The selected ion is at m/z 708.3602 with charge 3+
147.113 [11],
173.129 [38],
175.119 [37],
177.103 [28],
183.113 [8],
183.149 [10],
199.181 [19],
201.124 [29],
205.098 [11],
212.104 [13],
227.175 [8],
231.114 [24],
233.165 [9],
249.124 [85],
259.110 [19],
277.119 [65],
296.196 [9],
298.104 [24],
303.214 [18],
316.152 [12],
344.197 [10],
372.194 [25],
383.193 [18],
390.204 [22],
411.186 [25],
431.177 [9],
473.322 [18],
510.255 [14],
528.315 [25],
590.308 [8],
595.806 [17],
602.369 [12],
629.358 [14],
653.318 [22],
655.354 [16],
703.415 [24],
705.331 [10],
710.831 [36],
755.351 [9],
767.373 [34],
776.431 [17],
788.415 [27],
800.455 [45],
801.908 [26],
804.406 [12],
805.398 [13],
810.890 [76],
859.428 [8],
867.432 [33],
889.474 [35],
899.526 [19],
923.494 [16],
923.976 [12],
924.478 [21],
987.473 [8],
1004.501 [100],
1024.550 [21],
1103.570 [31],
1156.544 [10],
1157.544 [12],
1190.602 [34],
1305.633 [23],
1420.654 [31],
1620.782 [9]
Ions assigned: {"175.119": "y1", "303.214": "y2", "473.322": "y4", "602.369": "y5", "889.474": "y7", "1004.501": "y8", "1103.570": "y9", "1190.602": "y10", "595.806": "y10^2", "1305.633": "y11", "653.318": "y11^2", "710.831": "y12^2", "767.373": "y13^2", "1620.782": "y14", "810.890": "y14^2", "867.432": "y15^2", "923.976": "y16^2", "277.119": "b2", "390.204": "b3", "1420.654": "b12", "987.473": "y8-17", "259.110": "b2-18", "372.194": "b3-18", "249.124": "a2", "173.129": "int. LS-28", "183.113": "int. LS-18", "199.181": "int. LL-28", "201.124": "int. LS", "227.175": "int. LL", "316.152": "int. SLD", "431.177": "int. SLDD", "924.478": "y16^2+i"}
Proposed sequence: EFLLSLDDSVDE(+57.02)TEAVKR
Assignment confidence: 75%
Other contenders: something else (confidence 25%)
Observed mass: 2122.059 Da

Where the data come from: The sample was prepared from Homo sapiens. Digested with trypsin. Mass spectrometer: Q Exactive HF. Fragmentation method: HCD.